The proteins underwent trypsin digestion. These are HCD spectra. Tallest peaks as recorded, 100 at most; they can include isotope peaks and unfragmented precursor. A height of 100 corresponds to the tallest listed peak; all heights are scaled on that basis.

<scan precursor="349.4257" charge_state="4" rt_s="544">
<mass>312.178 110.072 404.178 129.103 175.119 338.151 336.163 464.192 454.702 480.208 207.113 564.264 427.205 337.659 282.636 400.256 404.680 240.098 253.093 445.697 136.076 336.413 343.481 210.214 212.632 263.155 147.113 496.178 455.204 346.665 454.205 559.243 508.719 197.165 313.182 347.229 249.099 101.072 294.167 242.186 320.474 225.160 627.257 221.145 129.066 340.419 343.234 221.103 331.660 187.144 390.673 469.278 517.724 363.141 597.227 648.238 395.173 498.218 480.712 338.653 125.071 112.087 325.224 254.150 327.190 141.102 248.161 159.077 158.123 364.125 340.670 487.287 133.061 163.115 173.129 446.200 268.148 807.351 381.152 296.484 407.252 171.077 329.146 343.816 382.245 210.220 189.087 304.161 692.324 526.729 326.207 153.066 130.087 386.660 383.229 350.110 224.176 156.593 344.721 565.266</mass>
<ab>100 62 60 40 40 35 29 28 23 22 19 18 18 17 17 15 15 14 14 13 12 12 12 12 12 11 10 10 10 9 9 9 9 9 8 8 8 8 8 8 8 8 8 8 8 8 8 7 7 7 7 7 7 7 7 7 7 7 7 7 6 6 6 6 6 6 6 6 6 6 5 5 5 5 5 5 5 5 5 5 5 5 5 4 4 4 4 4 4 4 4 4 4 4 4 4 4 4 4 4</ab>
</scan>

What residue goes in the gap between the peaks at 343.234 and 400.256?
The difference is 57.022, which corresponds to glycine (G), residue mass 57.021.

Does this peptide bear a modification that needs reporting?
Negative.

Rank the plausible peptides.
1. KLTGSTDQHDHR | 99%

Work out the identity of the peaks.
y1 175.119
y2 312.178
y2^2 156.593
y3 427.205
y4 564.264
y4^2 282.636
y5 692.324
y5^2 346.665
y6 807.351
y6^2 404.178
y7^2 454.702
y8^2 498.218
y9^2 526.729
b2 242.186
b3 343.234
b4 400.256
b5 487.287
y2-H2O 294.167
y5-H2O^2 337.659
y5-NH3^2 338.151
y6-H2O^2 395.173
y7-H2O^2 445.697
y9-H2O^2 517.724
b2-H2O 224.176
b2-NH3 225.160
b3-H2O 325.224
b3-NH3 326.207
b3-H2O^2 163.115
b4-H2O 382.245
b4-NH3 383.229
b5-H2O 469.278
internal-TG 159.077
internal-ST-H2O 171.077
internal-ST 189.087
internal-HD 253.093
internal-DQH 381.152
internal-DQHD 496.178
imm. Q 101.072
imm. H 110.072
imm. R-NH3 112.087
y2 iso1 313.182
y5-NH3^2 iso1 338.653
y6^2 iso1 404.680
y7-H2O^2 iso1 446.200
y7^2 iso1 455.204
y4 iso1 565.266

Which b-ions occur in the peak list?
b2, b3, b4 and b5.

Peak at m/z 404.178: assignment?
The signal at m/z 404.178 corresponds to y6^2, namely the last 6 residues (DQHDHR), charge 2+.

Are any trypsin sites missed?
Missed after K1; count 1.

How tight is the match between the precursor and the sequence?
Calculation gives m/z 349.4247, hence an error of +2.8 ppm.